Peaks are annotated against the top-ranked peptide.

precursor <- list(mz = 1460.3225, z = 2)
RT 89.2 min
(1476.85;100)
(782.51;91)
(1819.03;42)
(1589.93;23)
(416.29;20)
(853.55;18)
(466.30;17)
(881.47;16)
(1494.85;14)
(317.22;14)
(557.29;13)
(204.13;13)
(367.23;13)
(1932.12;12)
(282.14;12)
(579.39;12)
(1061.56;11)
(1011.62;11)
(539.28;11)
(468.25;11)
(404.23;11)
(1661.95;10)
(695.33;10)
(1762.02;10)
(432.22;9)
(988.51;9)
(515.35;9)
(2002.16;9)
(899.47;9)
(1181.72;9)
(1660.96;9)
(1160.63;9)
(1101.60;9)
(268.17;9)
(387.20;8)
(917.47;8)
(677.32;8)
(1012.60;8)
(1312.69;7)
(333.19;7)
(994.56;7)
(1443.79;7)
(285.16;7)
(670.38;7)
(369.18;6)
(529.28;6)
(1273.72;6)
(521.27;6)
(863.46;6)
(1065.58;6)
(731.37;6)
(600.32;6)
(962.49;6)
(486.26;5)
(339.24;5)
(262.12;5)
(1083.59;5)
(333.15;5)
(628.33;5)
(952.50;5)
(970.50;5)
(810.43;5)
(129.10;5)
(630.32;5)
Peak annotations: 204.13 -> y(2) +GK, 317.22 -> y(3) +I, 416.29 -> y(4) +V, 515.35 -> y(5) +V, 782.51 -> y(8) +PGL, 853.55 -> y(9) +A, 1011.62 -> y(11) +GT, 1181.72 -> y(13) +GI, 1476.85 -> y(16) +PTD(-h2o), 1589.93 -> y(17) +L, 1660.96 -> y(18) +A, 1762.02 -> y(19) +T, 1819.03 -> y(20) +G, 1932.12 -> y(21) +L, 262.12 -> b(3) +FGG, 432.22 -> b(5) +VA, 630.32 -> b(7) +PT, 731.37 -> b(8) +T, 917.47 -> b(10) +SV, 988.51 -> b(11) +A, 1101.60 -> b(12) +L, 1443.79 -> b(16), 129.10 -> y(1)-H2O, 899.47 -> b(10)-H2O, 970.50 -> b(11)-H2O, 1312.69 -> b(15)-H2O, 404.23 -> a(5), 268.17 -> internal VAP, 285.16 -> internal GGVA, 367.23 -> internal PGLV, 369.18 -> internal TD(-h2o)GI, 466.30 -> internal PGLVV, 486.26 -> internal PTTSV, 557.29 -> internal PTTSVA, 579.39 -> internal PGLVVI, 1661.95 -> y(18) iso1
Ranked matches:
1. FGGVAPTTSVALGTALPTD(-h2o)GIGTAPGLVVIGK | 45%
2. FGGVAPTTSVALGTALPT(-h2o)DGIGTAPGLVVIGK | 40%
Protein match: IPTL-CTERM protein sorting domain-containing protein (MELA_00855, A0A564ZIL9); Position in protein: 174-205

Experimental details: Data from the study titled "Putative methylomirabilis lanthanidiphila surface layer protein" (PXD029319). Organism: Candidatus Methylomirabilis lanthanidiphila. Sample details: material: enriched S-layer patches from bioreactor enrichment culture; medium: nitrite mineral medium with methane; extract: S-layer enrichment (SDS boiling, ultracentrifugation). For digestion, trypsin was used. Instrument for these spectra: Q Exactive.